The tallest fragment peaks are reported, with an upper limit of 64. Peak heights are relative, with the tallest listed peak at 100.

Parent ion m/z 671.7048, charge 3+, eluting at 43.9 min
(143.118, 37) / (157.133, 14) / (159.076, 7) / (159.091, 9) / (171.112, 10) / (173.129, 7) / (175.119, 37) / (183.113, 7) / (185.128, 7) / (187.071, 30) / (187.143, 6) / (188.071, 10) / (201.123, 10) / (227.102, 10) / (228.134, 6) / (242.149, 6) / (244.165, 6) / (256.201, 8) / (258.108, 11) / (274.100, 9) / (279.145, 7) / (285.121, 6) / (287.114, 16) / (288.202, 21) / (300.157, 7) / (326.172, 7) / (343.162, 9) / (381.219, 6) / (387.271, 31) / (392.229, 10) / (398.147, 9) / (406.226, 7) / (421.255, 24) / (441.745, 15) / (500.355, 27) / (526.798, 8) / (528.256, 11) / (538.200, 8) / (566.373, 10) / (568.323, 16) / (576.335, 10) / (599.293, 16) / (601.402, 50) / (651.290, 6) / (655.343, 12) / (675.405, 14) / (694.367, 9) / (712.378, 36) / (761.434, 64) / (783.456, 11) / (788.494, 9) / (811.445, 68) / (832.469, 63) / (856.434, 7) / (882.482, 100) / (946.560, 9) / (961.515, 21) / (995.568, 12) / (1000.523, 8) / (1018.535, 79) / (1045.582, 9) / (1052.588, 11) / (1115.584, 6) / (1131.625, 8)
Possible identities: {"(cam)-LIHFSGVALGEAC(cam)TIVLR": 0.80, "LIH(cam)FSGVALGEAC(cam)TIVLR": 0.05}
The doubt is over which residue is modified.
From protein: T-complex protein 1 subunit beta (CCT2, P78371)
Peak assignments under the best match:
a1	143.118
int(AL-CO)	157.133
int(GE-CO)	159.076
b1	171.112
y1	175.119
int(AL)	185.128
int(GE)	187.071
int(GVA)	228.134
int(ALG)	242.149
a2	256.201
int(GEA)	258.108
y2	288.202
int(LGE)	300.157
y6++	381.219
y3	387.271
b7++	406.226
b3	421.255
b8++	441.745
y4	500.355
b10++	526.798
b4	568.323
y5	601.402
b6-H2O	694.367
b6	712.378
y6	761.434
a7	783.456
b7	811.445
y7	832.469
b8	882.482
y8	961.515
b9	995.568
y9-H2O	1000.523
y9	1018.535
b10	1052.588
y10	1131.625

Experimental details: The analysed material came from Homo sapiens. The sample: strain: HepG2; material: cell lysate; genotype: stable expression of FLAG-tagged CAD; treatment: pull-down with bait FLAG-CAD; extract: anti-FLAG M2 affinity purification, on-bead tryptic digest. The digestion used trypsin. Instrument = Q Exactive; fragmentation = HCD.